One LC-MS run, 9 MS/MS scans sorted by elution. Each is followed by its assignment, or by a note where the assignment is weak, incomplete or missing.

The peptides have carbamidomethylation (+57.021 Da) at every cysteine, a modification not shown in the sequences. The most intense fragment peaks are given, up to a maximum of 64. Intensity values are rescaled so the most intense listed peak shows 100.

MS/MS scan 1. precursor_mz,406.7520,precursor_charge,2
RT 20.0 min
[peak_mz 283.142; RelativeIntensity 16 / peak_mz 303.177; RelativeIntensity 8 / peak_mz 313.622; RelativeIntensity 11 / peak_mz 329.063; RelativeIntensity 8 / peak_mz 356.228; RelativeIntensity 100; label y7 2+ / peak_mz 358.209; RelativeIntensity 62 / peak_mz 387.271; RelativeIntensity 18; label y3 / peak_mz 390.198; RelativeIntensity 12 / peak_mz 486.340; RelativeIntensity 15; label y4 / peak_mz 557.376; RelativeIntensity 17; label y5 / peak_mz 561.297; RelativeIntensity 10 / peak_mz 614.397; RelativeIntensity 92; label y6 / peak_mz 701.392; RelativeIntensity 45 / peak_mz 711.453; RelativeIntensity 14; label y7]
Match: TPGAVLVR (confident)
Mods: none; Error: -2.6 ppm

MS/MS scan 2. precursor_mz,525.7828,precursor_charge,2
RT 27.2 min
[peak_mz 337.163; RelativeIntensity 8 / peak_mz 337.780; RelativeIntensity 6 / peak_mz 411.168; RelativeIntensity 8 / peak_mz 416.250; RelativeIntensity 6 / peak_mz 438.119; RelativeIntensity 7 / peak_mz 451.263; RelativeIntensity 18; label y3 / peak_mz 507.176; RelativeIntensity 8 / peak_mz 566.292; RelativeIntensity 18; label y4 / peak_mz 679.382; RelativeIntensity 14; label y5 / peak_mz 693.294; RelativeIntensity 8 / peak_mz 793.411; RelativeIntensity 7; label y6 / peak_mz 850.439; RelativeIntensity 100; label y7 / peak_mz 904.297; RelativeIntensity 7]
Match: SLGNLDYIR (confident)
Mods: none; Error: +0.5 ppm

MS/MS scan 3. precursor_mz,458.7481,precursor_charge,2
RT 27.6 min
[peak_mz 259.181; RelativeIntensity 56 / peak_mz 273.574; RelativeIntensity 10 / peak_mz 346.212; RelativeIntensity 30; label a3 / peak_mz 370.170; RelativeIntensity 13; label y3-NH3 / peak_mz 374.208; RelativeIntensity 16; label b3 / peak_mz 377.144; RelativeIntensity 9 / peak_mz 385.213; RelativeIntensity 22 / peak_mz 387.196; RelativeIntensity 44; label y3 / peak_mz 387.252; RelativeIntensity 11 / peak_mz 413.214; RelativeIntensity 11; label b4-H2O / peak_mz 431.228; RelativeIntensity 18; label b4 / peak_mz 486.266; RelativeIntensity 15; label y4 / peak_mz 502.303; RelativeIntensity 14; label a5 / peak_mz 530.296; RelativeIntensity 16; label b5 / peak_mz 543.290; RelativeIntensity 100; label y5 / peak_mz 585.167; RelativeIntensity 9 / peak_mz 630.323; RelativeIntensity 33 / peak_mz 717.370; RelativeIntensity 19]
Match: YPLGVPDR (fairly confident)
Mods: none; Error: +0.3 ppm

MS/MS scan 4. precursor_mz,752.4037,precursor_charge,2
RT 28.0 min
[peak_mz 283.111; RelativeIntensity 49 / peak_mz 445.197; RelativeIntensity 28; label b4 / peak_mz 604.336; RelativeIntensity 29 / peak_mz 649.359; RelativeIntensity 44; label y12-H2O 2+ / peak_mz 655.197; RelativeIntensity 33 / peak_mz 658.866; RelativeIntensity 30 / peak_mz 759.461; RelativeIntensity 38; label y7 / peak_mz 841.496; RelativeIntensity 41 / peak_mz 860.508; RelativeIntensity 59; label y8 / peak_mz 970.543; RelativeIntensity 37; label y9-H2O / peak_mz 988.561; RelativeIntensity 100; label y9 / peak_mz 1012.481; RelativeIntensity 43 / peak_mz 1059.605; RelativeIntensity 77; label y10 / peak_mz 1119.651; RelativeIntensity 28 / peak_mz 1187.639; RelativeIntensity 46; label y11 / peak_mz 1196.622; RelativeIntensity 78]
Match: TSQQAQTSILDIAK (fairly confident)
Mods: none; Error: -0.8 ppm

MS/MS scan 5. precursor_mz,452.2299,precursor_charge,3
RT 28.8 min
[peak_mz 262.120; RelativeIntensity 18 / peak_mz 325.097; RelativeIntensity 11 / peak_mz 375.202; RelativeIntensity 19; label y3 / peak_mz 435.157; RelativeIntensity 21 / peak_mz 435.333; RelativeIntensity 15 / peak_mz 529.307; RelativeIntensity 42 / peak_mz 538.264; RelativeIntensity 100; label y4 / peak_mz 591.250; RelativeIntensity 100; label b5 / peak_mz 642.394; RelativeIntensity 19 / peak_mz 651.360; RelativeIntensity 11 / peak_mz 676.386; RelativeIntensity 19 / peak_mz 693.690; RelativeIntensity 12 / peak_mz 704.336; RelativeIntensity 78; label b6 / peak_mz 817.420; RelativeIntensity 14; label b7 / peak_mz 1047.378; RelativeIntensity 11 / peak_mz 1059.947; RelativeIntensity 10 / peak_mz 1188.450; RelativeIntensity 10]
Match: DRGFDLIYEAR (fairly confident)
Mods: none; Error: +0.1 ppm

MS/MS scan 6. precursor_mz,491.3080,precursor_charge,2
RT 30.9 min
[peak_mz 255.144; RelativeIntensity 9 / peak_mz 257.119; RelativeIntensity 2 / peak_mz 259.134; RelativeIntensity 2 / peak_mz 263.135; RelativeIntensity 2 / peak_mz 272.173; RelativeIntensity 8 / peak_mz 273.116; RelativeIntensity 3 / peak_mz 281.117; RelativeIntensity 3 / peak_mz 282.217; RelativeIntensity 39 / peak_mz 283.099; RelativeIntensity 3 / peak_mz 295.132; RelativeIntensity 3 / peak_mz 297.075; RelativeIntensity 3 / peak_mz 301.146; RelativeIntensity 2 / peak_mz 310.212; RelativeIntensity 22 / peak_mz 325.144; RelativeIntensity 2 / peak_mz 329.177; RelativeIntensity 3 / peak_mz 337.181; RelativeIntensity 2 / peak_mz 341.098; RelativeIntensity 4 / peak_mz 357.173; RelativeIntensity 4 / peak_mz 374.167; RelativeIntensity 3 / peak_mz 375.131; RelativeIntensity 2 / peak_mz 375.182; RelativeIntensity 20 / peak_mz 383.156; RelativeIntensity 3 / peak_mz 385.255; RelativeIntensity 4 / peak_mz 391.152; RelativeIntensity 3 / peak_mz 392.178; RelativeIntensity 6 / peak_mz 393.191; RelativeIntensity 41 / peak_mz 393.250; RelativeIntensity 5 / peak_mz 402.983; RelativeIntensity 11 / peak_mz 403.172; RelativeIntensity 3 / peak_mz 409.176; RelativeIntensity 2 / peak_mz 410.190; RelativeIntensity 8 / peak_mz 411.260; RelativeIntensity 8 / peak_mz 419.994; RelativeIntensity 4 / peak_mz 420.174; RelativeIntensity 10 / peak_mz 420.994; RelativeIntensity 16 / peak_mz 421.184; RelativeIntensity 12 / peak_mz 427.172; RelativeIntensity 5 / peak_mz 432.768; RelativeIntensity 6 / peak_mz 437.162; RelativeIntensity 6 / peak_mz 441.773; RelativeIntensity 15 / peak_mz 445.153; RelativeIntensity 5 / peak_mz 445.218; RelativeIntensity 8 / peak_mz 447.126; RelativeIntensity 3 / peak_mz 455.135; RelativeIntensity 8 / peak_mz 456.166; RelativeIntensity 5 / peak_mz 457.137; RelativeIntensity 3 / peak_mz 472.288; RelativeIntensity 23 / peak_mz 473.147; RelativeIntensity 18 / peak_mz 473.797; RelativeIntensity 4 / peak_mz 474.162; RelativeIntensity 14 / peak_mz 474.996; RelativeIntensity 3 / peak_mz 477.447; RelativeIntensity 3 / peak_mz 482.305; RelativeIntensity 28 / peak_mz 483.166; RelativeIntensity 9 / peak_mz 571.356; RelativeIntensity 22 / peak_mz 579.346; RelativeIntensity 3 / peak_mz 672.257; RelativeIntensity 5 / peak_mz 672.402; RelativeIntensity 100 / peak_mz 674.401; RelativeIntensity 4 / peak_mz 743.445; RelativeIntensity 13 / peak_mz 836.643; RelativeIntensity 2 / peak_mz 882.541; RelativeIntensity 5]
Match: no peptide assigned

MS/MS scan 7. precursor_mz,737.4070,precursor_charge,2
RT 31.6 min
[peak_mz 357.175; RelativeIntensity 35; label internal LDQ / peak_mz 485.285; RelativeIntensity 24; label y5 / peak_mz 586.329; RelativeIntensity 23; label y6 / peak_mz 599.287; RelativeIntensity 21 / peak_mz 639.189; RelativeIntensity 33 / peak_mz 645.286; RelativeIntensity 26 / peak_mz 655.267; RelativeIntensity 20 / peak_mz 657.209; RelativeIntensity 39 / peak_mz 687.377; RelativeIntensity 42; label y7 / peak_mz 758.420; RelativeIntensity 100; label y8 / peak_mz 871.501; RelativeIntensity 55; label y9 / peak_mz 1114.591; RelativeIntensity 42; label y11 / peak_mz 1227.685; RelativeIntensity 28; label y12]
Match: FVLDQLATTPAAAR (confident)
Mods: none; Error: +0.5 ppm

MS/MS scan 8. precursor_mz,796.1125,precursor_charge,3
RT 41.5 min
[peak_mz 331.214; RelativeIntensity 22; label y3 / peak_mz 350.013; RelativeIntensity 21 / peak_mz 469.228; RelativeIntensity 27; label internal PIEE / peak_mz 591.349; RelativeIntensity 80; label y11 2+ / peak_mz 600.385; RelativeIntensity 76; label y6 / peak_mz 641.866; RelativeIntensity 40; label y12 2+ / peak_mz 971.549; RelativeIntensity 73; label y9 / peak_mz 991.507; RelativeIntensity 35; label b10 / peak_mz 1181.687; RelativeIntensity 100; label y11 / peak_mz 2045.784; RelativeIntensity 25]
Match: LVTYGVVSGDITPIEEIGIVGVR (fairly confident)
Mods: none; Error: +0.1 ppm

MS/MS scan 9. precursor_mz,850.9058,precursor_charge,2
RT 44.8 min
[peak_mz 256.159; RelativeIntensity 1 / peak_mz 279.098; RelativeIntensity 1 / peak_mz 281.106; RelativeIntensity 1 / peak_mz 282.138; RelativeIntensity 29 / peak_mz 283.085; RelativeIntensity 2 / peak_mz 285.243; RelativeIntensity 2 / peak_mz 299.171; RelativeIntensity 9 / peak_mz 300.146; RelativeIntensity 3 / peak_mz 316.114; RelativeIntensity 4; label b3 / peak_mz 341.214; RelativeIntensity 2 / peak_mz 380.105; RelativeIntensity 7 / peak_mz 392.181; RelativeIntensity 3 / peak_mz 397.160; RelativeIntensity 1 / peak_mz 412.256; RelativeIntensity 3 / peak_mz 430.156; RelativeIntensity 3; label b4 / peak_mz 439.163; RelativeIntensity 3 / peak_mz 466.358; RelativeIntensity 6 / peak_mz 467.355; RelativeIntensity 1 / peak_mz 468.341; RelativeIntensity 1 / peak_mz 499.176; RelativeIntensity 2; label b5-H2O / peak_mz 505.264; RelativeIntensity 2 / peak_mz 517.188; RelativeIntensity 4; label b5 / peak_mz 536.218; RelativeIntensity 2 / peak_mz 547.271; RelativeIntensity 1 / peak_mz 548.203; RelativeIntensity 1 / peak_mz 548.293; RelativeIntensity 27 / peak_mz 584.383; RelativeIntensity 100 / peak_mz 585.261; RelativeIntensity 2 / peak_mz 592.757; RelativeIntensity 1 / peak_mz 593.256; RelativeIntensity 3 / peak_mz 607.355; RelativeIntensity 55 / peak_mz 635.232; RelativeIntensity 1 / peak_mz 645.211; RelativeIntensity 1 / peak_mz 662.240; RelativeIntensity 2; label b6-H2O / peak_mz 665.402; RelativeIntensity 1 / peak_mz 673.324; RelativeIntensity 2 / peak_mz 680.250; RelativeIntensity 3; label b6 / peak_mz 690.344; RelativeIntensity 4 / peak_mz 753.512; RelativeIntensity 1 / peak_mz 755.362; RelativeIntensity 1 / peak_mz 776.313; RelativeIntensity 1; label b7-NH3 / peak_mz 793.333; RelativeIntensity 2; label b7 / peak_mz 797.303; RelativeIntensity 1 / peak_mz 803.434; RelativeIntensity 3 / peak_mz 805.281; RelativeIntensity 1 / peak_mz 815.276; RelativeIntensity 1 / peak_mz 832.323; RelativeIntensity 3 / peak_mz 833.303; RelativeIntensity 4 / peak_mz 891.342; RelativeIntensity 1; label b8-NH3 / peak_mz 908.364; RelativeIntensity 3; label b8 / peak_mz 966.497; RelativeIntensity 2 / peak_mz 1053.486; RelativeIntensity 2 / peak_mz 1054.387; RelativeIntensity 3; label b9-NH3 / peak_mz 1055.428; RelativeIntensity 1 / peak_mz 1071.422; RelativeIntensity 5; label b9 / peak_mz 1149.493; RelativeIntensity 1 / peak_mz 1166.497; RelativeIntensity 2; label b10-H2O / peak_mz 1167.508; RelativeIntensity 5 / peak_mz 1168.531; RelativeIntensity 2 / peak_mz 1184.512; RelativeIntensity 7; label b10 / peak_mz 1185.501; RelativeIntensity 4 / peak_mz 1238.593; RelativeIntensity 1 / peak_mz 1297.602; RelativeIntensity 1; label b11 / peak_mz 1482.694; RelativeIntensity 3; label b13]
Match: DEANSYIDYLINALS (fairly confident)
Mods: none; Error: +1.7 ppm

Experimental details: The proteins underwent trypsin digestion. Data were collected on Orbitrap Exploris 480.